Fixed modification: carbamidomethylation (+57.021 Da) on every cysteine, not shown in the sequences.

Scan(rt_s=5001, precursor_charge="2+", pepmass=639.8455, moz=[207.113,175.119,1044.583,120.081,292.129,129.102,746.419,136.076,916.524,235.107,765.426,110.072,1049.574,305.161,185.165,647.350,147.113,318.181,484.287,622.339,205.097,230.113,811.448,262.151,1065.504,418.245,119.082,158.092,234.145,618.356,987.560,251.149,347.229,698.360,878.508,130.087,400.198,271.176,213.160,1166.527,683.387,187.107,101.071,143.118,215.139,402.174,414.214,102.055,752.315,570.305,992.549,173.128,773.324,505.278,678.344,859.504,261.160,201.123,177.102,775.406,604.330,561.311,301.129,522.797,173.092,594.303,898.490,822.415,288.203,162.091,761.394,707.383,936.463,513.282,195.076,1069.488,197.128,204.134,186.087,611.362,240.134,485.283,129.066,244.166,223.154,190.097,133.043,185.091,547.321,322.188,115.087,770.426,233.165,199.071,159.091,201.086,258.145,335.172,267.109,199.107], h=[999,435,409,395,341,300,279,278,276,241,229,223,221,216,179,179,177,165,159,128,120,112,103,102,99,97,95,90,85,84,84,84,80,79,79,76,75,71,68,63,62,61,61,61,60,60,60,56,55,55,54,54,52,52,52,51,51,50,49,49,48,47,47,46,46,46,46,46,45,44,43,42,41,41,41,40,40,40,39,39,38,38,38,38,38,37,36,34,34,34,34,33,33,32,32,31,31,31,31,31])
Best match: TQGNIFATSALR - high
Modifications: none; Calculated mass: 1277.6728 Da; Observed mass: 1277.676 Da; Residues the ladder does not order: T1-Q2, T8-A10
Matched peaks: imm(Q) 101.07 | imm(F) 120.08 | y1-NH3 158.09 | y1 175.12 | b2 230.11 | y2-NH3 271.18 | y2 288.20 | y5 547.32 | y6 618.36 | y7 765.43 | y8 878.51 | y9 992.55 | y10 1049.57

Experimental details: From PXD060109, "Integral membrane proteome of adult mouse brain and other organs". The sample derives from Mus musculus. The sample: genotype: wild type; material: forebrain; extract: integral membrane fraction (carbonate-extracted); time: adult. Digestion of the proteins employed trypsin.